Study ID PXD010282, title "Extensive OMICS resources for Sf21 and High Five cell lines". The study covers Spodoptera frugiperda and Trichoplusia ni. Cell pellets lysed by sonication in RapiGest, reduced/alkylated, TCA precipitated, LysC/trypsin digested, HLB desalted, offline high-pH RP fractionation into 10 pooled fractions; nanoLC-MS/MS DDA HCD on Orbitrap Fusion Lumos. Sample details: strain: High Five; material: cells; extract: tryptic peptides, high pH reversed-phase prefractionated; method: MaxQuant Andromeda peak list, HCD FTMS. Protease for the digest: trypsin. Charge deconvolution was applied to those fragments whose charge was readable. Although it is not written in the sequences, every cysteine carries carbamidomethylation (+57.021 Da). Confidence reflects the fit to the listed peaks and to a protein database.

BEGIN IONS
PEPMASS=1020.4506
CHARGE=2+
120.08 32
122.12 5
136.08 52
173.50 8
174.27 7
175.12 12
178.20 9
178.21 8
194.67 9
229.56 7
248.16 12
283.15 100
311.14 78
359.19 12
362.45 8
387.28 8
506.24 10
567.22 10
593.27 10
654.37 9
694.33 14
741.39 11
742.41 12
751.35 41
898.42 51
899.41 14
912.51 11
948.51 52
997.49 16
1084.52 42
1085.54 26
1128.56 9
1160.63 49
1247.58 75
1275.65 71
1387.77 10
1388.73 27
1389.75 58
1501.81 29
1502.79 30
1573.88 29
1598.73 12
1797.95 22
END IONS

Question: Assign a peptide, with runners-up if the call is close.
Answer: YFMSTYYSVFGTSEETK
Confidence in the match: confident

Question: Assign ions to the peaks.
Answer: 248.16 = y2, 506.24 = y4, 593.27 = y5, 694.33 = y6, 751.35 = y7, 898.42 = y8, 997.49 = y9, 1084.52 = y10, 1247.58 = y11, 1598.73 = y14, 311.14 = b2, 359.19 = y3-H2O, 283.15 = a2, 120.08 = F immonium, 136.08 = Y immonium

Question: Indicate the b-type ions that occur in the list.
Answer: b2.

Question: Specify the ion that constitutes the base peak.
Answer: Ion: a2. m/z: 283.15. Corresponds to the first 2 residues (YF), charge 1+, minus CO.

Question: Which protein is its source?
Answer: Transport and Golgi organization protein 1 isoform X1 (LOC113497733, A0A7E5VY16, Trichoplusia ni), residues 594 to 610.